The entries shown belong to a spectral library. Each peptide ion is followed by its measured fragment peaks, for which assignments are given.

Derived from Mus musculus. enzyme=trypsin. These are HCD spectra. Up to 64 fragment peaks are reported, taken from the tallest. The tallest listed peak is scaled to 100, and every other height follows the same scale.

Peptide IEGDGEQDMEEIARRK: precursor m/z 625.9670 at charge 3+
101.07 6 Q immonium
102.06 14 E immonium
104.05 3 M immonium
112.09 3 R-NH3 immonium
120.08 6
127.05 3
129.10 8 y1-H2O
130.09 6 y1-NH3
135.08 3
135.12 5
136.08 24
136.11 7
147.11 10 y1
153.13 7
157.13 5
159.08 3 EG-CO internal
169.06 3 EG-H2O internal
173.06 5 GD internal
173.13 3
175.12 8
183.15 3
187.07 11 EG internal
197.13 9
201.12 3
215.14 100 a2
217.08 5
230.08 6 GDG internal
235.14 8
243.13 35 b2
244.09 3 QD internal
248.16 2
263.14 3
284.09 6 EGD-H2O internal
300.15 3 b3
302.10 3 EGD internal
341.11 7
386.74 6 y6(2+)
430.16 3 DGEQ internal
444.28 2
452.74 14
513.33 7 y4-NH3
516.78 31 y8(2+)
541.30 2
565.77 2
574.29 3 y9(2+)
638.33 13 y10(2+)
643.44 3 y5
667.31 32
702.85 3 y11(2+)
722.35 6 y12-H2O(2+)
722.85 10 y12-NH3(2+)
731.36 65 y12(2+)
753.34 33
755.45 5 y6-NH3
772.47 2 y6
788.87 6 y13(2+)
808.86 13 y14-NH3(2+)
817.38 54 y14(2+)
818.37 12
844.34 2
872.90 15 y15-H2O(2+)
881.90 24 y15(2+)
884.49 2 y7-NH3
1130.56 3 y9-NH3
How sure: secure, 99%

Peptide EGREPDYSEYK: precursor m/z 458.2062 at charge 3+
101.11 2 K immonium
102.06 16 a1
107.05 3
110.07 5
112.09 3 R-NH3 immonium
115.09 3
119.05 8
120.08 9
129.10 37 y1-H2O
130.09 19 y1-NH3
136.08 100 Y immonium
147.11 28 y1
155.08 2
167.08 4
169.06 2 b2-H2O
173.09 7
189.09 4 SE-CO internal
199.07 3 SE-H2O internal
209.09 2
213.09 6 PD internal
213.61 3
217.08 8 SE internal
223.11 2 YS-CO internal
227.61 3 b4-H2O(2+)
233.09 3 YS-H2O internal
247.11 2
251.10 4 YS internal
253.13 29
258.15 3
265.12 3
276.13 3 b5-H2O(2+)
276.16 2
292.17 5 y2-H2O
301.64 2
308.14 3
310.18 31 y2
325.16 17 b3-H2O
343.17 2 b3
362.14 5 YSE-H2O internal
380.14 3 YSE internal
392.75 2
421.21 12 y3-H2O
426.21 17
436.19 6
439.22 3 y3
443.21 2
444.22 2 a4
454.20 31 b4-H2O
472.22 3 b4
507.73 4
511.24 2
511.58 3
526.25 15 y4
550.28 3
556.28 2
556.62 4
571.78 3
594.30 5
609.29 3
648.27 6
666.28 27 b6-H2O
684.29 7 b6
689.31 6 y5
804.34 3 y6
How sure: secure, 99%

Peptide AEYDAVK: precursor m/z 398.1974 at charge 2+
101.07 3
102.06 63 E immonium
107.05 3
110.07 7
119.05 3
120.08 10
127.09 3
128.07 6
129.07 14
129.10 100 y1-H2O
130.09 49 y1-NH3
136.08 62 Y immonium
141.10 8
143.12 11
147.04 3
147.11 85 y1
155.08 41
163.94 12
169.10 3
171.11 3
173.09 84 a2
181.95 16
185.17 7
187.07 7
197.13 45
200.14 3
201.09 23 b2
201.12 10
204.13 3
212.14 3
215.14 9
225.12 3
226.12 3
230.15 6
233.09 3
235.62 3
245.08 3
246.18 32 y2
247.11 9
251.10 7
258.14 8
260.20 12
264.08 9
275.10 7
276.16 3
279.10 65
292.08 7
294.15 3
317.17 3
317.22 26 y3
350.13 54 YDA internal
390.13 13 EYD-H2O internal
403.20 8
407.20 3
408.14 5 EYD internal
421.21 8
432.25 18 y4
461.17 9 b4-H2O
470.22 10
488.24 6
534.22 3
595.31 27 y5
706.34 3 y6-H2O
724.35 7 y6
How sure: secure, 99%

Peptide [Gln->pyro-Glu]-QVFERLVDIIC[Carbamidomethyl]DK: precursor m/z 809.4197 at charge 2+
100.10 2
107.83 3
107.83 3
120.08 11 F immonium
120.40 2
126.19 1
129.10 21 y1-H2O
130.09 20 y1-NH3
132.96 1
133.04 14 C(cam) immonium
135.53 2
147.11 30 y1
167.39 2
183.11 2 a2
185.06 3
201.12 6
226.12 7
244.13 2 y2-H2O
251.11 1
262.14 30 y2
269.12 1
274.12 3 IC[Carbamidomethyl] internal
276.06 12 C[Carbamidomethyl]D internal
277.12 5 FE internal
358.18 2 b3
385.77 1
389.15 2 IC[Carbamidomethyl]D internal
400.40 1
404.16 8 y3-H2O
405.14 7 y3-NH3
416.19 3
422.17 54 y3
473.54 2
484.29 2 RLVD internal
501.27 1
535.26 12 y4
613.33 2
643.32 8 b5
648.34 9 y5
664.89 2
719.61 2
739.38 3 b6-NH3
756.40 7 b6
763.37 3 y6
773.24 2
827.47 7 a7
855.47 7 b7
862.43 2 y7
898.51 2
907.40 1
948.64 1
970.40 1
970.50 100 b8
970.59 2
1082.60 3
1083.58 38 b9
1168.67 20 a10
1196.67 26 b10
1328.70 6 a11
1356.70 2 b11
1376.75 1
1399.73 2
1471.73 13 b12
1629.30 2
How sure: secure, 99%

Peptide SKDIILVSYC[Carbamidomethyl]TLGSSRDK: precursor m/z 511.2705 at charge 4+
102.06 28
104.05 12
110.07 78
115.09 21
116.02 11
120.08 99
129.10 95 y1-H2O
130.09 36 y1-NH3
133.04 36 C(cam) immonium
136.08 100 Y immonium
143.08 14
147.11 42 y1
157.13 10
159.09 14
171.08 12
173.13 13
177.10 13
181.10 11
185.17 16
187.11 15
187.14 14
199.07 10
201.12 18
205.10 12
207.11 32
215.14 19
216.13 11 b2
221.13 12
223.11 56
227.10 13
229.12 10
235.11 19
243.13 11
251.10 14
251.15 14
262.14 13 y2
263.09 10
265.17 11
331.16 23 b3
342.20 12 DII internal
364.23 14
385.21 17
444.25 31 b4
498.29 9
508.27 9
521.23 12
529.33 12 a5
557.33 35 b5
574.29 10 y5-H2O
592.31 15 y5
593.78 11 y10(2+)
616.66 13
636.37 12
637.30 27 y11(2+)
649.33 82 y6
655.34 9
670.41 25 b6
692.27 10
727.45 15
762.41 38 y7
773.42 13
786.48 10
863.46 45 y8
1023.49 29 y9
How sure: secure, 99%